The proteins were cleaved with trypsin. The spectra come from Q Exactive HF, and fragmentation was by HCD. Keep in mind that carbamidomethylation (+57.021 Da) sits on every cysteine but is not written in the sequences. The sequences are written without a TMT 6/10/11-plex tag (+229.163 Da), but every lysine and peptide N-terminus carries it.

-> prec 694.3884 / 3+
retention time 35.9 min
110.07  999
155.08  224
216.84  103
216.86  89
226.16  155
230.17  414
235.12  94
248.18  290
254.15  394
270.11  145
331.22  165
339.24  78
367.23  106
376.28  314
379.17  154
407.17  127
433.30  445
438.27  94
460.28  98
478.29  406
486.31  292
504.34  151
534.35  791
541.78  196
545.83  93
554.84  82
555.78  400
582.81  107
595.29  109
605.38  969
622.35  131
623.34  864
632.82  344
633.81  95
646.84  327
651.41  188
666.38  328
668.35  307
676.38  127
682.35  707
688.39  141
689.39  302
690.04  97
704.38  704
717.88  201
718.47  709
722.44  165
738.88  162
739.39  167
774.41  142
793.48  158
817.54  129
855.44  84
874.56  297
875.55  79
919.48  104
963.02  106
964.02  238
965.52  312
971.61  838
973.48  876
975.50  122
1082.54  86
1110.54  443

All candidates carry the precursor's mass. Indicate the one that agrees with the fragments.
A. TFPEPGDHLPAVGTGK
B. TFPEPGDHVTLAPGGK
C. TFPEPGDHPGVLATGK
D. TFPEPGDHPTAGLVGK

Best fit: C

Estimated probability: 99%
Annotated peaks: {"imm. H": 110.07, "int(PG)": 155.08, "cleaved tag": 230.17, "int(HP)": 235.12, "int(PGV)": 254.15, "int(PGD)": 270.11, "b1": 331.22, "int(PGVL)": 367.23, "y1": 376.28, "int(PGDH)": 407.17, "y2": 433.30, "int(PGVLA)": 438.27, "b2-H2O": 460.28, "b2": 478.29, "y8 2+": 486.31, "y3": 534.35, "y9-H2O 2+": 545.83, "y9 2+": 554.84, "b8 2+": 555.78, "y4": 605.38, "b10 2+": 632.82, "b11 2+": 682.35, "parent-H2O 3+": 688.39, "y12 2+": 689.39, "b4": 704.38, "y5": 718.47, "b12 2+": 738.88, "b12 2+ isotope": 739.39, "b13 2+": 774.41, "y6": 817.54, "y7": 874.56, "y8": 971.61, "b7": 973.48, "b8": 1110.54}